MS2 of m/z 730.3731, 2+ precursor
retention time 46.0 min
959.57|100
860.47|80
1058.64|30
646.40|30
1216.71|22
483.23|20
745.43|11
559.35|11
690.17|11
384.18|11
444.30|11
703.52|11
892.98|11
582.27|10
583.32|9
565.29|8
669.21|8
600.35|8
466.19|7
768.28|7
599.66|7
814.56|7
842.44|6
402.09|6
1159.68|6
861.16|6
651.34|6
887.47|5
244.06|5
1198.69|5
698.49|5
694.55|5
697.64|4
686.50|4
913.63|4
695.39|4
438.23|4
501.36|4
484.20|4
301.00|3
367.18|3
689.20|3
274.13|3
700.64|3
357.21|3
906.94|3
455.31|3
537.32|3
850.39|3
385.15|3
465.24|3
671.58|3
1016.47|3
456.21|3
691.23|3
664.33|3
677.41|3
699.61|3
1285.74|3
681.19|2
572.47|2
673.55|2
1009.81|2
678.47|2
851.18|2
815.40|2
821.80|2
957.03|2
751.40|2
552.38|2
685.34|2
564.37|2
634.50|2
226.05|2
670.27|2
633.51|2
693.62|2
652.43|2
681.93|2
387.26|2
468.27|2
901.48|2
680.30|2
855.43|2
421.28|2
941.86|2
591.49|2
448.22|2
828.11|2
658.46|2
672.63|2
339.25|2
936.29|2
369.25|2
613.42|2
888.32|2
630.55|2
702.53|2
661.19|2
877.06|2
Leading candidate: NEGTVVS[Formyl]VSDGIVR
How sure: 0.90
Other possibilities: none found
Chemical formula: C60H102N18O24 | Mass error: +0.1 ppm | Share of listed intensity explained: 60% | Precursor neutral mass: 1458.732 Da
Fragment matches: y3 387.26, y4 444.30, y5 559.35, y6 646.40, y7 745.43, y8 860.47, y9 959.57, y10 1058.64, y11 1159.68, y12 1216.71, b2 244.06, b5 501.36, b6 600.35, b8 814.56, b9 901.48, b10 1016.47, b13 1285.74, y8-H2O 842.44, y12-H2O 1198.69, b2-H2O 226.05, b4-H2O 384.18, b5-H2O 483.23, b6-H2O 582.27, b8 isotope 815.40

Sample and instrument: Cleaved with trypsin. The fragment scans are low resolution (about ±0.5 m/z).